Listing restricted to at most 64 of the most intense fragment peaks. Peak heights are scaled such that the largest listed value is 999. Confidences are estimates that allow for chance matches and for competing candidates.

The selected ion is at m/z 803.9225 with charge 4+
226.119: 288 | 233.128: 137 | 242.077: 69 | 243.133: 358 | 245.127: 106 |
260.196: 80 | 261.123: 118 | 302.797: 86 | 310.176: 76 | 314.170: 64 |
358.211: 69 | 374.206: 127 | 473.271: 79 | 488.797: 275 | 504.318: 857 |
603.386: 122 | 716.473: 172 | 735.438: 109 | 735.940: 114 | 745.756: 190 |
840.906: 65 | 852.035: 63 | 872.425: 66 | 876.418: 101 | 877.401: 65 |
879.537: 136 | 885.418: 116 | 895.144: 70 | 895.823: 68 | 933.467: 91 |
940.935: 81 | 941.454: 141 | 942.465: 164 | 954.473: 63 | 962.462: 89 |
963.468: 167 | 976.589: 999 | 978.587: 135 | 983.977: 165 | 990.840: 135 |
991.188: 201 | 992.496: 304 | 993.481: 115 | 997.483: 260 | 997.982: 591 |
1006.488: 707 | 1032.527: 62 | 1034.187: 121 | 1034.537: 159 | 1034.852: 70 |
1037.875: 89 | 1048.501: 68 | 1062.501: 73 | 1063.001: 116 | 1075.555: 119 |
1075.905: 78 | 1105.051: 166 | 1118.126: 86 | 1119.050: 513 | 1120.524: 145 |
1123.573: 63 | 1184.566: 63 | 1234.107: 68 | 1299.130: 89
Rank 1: IEAEDFTSRLYRELNSSPQPYLVPFLK - 0.90
Theoretical neutral mass: 3211.6554 Da
Explained intensity: 57%
Species: Mus musculus
Observed mass: 3211.661 Da
Residues the ladder does not order: I1-E2, E4-S17, P18-Q19, P24-F25, L26-K27
Annotated peaks: 226.12 internal-PQ | 233.13 internal-PY-CO | 243.13 b2 | 245.13 internal-PF | 260.20 y2 | 261.12 internal-PY | 314.17 b3 | 358.21 internal-PFL | 374.21 internal-PYL | 488.80 y8^2+ | 504.32 y4 | 603.39 y5 | 716.47 y6 | 879.54 y7 | 976.59 y8 | 990.84 y25^3+ | 997.48 b17-H2O^2+ | 997.98 b17-NH3^2+ | 1006.49 b17^2+ | 1119.05 b19^2+

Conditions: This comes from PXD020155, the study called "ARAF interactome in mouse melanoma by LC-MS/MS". The sample was sourced from Mus musculus. Conditions of this sample: strain: NRAS-mutated mouse melanoma cells; material: cultured melanoma cells; medium: HAM F-12 with 10% fetal bovine serum; extract: anti-ARAF immunoprecipitation, on-bead tryptic digest. Proteolysis was carried out with trypsin. MS instrument: Q Exactive HF-X | fragmentation: HCD.